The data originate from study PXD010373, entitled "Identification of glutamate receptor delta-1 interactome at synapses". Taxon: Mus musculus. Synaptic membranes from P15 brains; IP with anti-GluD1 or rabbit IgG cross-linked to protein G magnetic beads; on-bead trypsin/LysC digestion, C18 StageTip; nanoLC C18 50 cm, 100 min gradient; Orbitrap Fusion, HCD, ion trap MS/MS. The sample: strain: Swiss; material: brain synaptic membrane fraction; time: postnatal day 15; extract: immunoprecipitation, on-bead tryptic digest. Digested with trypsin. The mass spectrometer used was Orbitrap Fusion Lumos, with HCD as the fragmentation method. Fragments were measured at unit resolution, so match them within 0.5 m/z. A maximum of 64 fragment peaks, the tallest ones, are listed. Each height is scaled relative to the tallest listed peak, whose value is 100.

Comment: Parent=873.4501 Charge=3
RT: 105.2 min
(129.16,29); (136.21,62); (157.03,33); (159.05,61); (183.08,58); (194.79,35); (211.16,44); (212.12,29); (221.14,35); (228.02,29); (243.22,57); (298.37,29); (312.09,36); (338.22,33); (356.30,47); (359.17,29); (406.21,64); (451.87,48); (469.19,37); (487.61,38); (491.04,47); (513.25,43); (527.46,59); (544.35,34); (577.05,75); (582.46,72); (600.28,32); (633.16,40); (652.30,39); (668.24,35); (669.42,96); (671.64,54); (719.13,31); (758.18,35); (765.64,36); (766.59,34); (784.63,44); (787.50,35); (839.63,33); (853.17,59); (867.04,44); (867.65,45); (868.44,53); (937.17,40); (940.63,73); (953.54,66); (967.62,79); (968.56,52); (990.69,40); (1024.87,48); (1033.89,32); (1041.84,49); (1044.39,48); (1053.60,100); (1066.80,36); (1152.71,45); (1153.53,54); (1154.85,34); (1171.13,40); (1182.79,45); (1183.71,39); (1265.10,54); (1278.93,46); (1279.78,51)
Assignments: 1053.60: y9 or b8, 669.42: y5, 577.05: b9^2, 940.63: y8, 582.46: y4, 136.21: immonium Y, 159.05: immonium W, 527.46: b8^2 or y9^2, 1152.71: b9, 1182.79: y10, 513.25: b4, 1183.71: y10 isotope, 469.19: y3, 338.22: y2, 719.13: b12^2, 129.16: a1
Potential peptides:
1. RLENPQEWVGQVEISALSLMYR (prob. 99%)
PTMs: none | Monoisotopic mass: 2617.3323 Da | Precursor error: -1.4 ppm | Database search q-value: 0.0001 | Observed mass: 2617.328 Da | Order not fixed by the main ion series: R1-N4, P5-V9, G10-V12, E13-I14, S15-L17, Y21-R22